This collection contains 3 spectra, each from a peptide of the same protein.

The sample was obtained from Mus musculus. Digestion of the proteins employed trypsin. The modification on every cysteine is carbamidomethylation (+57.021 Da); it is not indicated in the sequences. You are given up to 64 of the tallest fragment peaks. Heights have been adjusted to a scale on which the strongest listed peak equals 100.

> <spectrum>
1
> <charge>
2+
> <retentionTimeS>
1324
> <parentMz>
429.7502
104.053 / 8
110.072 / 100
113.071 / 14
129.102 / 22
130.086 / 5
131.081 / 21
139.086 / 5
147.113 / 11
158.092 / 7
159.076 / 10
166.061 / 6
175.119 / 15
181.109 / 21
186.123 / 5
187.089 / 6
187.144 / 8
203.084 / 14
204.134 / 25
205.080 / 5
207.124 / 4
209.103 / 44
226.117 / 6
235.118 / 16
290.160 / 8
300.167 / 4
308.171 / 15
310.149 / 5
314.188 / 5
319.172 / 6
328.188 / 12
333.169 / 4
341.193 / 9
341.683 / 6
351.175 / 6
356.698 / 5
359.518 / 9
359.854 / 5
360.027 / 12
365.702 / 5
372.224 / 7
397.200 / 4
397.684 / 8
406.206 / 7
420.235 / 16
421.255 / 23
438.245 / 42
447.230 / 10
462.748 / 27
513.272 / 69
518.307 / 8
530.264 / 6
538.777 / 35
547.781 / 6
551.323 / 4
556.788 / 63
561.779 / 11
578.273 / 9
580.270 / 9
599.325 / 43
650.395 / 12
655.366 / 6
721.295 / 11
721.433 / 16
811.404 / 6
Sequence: HAVIPHGK
Confidence: 0.99
Ion assignments:
imm H 110.07
b(2) 209.10
y(4) 438.25
y(2) 204.13
b(4) 421.26
y(1)-H2O 129.10
a(2) 181.11
y(4)-H2O 420.24
y(7) 721.43
b(3) 308.17
b(6)^2+ 328.19
y(6) 650.40
y(1) 147.11
y(3) 341.19
b(3)-H2O 290.16
b(5) 518.31
b(6) 655.37
y(1)-NH3 130.09
b(7)^2+ 356.70
y(2)-H2O 186.12

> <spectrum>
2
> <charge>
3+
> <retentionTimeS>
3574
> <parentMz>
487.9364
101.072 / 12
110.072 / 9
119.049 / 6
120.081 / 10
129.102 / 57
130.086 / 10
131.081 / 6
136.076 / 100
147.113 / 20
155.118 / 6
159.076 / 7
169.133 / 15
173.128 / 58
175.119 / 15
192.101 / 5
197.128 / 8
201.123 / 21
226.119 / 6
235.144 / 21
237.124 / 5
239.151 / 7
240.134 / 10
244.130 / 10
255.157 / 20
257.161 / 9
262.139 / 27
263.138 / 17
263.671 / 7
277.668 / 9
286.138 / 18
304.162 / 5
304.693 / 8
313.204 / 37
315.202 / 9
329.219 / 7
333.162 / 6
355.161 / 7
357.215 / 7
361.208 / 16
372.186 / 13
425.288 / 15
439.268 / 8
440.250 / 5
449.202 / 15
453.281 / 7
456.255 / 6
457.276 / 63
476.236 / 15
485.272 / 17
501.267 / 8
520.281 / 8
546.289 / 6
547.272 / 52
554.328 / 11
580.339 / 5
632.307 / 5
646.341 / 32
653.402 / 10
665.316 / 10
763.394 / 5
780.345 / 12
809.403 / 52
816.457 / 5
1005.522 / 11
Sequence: TVKQPVYVADVS[Formyl]K
Confidence: 0.90
Ion assignments:
imm Y 136.08
b(4) 457.28
a(2) 173.13
y(1)-H2O 129.10
y(5) 547.27
y(7) 809.40
y(6) 646.34
y(2) 262.14
internal-VY-CO 235.14
b(2) 201.12
y(1) 147.11
internal-VAD 286.14
b(9)-NH3^2+ 485.27
internal-VY 263.14
y(3) 361.21
y(4) 476.24
internal-PV-CO 169.13
internal-YVAD 449.20
imm Q 101.07
b(5) 554.33
y(9) 1005.52
b(6) 653.40
y(1)-NH3 130.09
y(2)-H2O 244.13
b(5)^2+ 277.67
internal-KQ 257.16
internal-PV 197.13
b(4)-H2O 439.27
internal-VKQP 453.28
b(3) 329.22
internal-QP 226.12
b(7) 816.46
b(4)-NH3 440.25

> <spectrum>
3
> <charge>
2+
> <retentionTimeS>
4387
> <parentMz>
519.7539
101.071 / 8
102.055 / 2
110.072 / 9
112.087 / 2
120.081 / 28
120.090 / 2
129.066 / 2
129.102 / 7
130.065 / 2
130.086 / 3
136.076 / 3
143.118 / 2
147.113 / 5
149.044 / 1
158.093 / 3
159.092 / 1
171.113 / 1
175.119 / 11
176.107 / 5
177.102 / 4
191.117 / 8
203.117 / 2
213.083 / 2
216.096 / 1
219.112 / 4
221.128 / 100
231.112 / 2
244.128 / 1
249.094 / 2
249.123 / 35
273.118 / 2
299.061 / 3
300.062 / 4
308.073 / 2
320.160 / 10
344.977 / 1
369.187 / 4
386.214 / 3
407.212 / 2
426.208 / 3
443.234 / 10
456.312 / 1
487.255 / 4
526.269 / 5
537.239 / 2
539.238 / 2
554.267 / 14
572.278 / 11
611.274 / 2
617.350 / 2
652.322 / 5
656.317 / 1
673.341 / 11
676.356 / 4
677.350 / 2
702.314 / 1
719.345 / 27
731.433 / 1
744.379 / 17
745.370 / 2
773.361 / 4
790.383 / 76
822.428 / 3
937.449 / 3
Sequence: TFAFT[Formyl]GPNR
Confidence: 0.90
Ion assignments:
a(2) 221.13
y(7) 790.38
b(2) 249.12
imm F 120.08
y(6) 719.35
y(5)-H2O 554.27
y(5) 572.28
y(1) 175.12
b(3) 320.16
y(4) 443.23
internal-FA-CO 191.12
y(7)-NH3 773.36
y(3)-NH3 369.19
internal-FA 219.11
y(8) 937.45
y(4)-NH3 426.21
y(3) 386.21
y(1)-NH3 158.09
b(2)-H2O 231.11
imm R-NH3 112.09
y(6)-NH3 702.31

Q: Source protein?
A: NADH dehydrogenase [ubiquinone] 1 alpha subcomplex subunit 9, mitochondrial (Ndufa9, Q9DC69).

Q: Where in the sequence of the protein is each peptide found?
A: HAVIPHGK (38-45), TVKQPVYVADVSK (235-247), TFAFTGPNR (262-270).

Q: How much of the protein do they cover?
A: The peptides cover 30 of the 377 residues, i.e. 8%.